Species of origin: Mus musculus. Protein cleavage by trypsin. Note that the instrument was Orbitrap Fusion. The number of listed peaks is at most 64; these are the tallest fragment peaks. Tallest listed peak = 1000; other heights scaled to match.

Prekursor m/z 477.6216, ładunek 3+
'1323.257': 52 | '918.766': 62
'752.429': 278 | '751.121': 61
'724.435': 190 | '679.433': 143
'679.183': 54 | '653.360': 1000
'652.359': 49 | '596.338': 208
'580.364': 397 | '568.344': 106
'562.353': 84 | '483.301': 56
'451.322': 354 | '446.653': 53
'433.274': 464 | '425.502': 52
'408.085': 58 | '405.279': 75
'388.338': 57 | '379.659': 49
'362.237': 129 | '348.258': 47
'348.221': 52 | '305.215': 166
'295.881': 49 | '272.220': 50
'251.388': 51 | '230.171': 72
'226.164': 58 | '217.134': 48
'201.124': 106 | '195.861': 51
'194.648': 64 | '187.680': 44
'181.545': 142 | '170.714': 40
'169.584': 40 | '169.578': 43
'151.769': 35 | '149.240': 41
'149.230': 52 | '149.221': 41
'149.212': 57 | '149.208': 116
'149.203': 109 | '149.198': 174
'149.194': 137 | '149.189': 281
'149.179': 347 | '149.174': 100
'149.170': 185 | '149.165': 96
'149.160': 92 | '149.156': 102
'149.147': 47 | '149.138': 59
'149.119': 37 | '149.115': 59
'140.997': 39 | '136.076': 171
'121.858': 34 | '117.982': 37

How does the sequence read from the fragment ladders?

The precursor is at m/z 477.6216, its charge is 3+, and its neutral mass is 1429.843 Da.

y ladder as read from the C-terminus, with water plus a proton (19.018) as the base:
y1 451.322: +432.304 = K(+304.21)
y2 580.364: +129.042 = E
y3 679.433: +99.069 = V
Intact peptide (MH+) less the final y ion: 751.42 = a gap, left open

b ions: N-terminus first, starting mass one proton (1.007):
b1 362.237: +361.230 = G with the terminal +304.21
b2 433.274: +71.037 = A
b3 596.338: +163.064 = Y
b4 653.360: +57.022 = G
b5 752.429: +99.069 = V
Delta mass, final b ion to full peptide (MH+ minus water): 660.41 = a gap, left open

The peptide comes out as (tmtpro)-GAYGVVEK(tmtpro), calculated mass 1429.843 Da.

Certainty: 0.99
Peak labels:
653.360: b4
433.274: b2
580.364: y2
451.322: y1
752.429: b5
596.338: b3
724.435: a5
136.076: imm. Y
305.215: cleaved tag
679.433: y3
362.237: b1
568.344: a3
562.353: y2-18
405.279: a2
226.164: y1(2+)